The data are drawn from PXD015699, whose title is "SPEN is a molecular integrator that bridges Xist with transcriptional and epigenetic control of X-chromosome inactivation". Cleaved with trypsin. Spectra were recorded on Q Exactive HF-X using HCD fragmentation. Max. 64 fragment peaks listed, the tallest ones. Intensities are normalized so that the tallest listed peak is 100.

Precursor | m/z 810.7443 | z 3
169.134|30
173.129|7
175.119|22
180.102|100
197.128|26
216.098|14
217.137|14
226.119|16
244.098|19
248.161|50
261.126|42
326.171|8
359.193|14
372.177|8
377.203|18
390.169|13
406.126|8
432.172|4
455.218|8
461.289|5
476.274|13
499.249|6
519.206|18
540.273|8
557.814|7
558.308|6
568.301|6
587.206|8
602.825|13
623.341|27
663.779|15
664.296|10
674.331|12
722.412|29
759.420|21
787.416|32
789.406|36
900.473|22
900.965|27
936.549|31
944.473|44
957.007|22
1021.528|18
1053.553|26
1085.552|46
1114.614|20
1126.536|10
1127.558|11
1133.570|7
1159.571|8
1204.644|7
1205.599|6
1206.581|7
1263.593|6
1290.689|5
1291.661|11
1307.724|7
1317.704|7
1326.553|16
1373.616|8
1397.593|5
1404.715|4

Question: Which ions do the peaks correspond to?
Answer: 180.102 = y3-H2O^2+, 197.128 = b2-CH4SO, 248.161 = y2, 261.126 = b2, 326.171 = b3-CH4SO, 359.193 = y3-H2O, 372.177 = int. EEI, 377.203 = y3, 390.169 = b3, 406.126 = int. M[Oxidation]EE, 455.218 = b4-CH4SO, 476.274 = y4, 519.206 = b4, 568.301 = b5-CH4SO, 623.341 = y5, 722.412 = y6, 789.406 = precursor-CH4SO^3+, 936.549 = y8, 1053.553 = y18-CH4SO^2+, 1085.552 = y18^2+, 1133.570 = b19-H2O^2+, 1290.689 = y11-NH3, 1307.724 = y11

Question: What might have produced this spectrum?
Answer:
1. LM[Oxidation]EEIM[Oxidation]SEKENKTIVFVETK, probability 99%

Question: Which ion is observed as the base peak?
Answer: That peak, m/z 180.102, is y3-H2O^2+: the last 3 residues (ETK), charge 2+ after loss of water.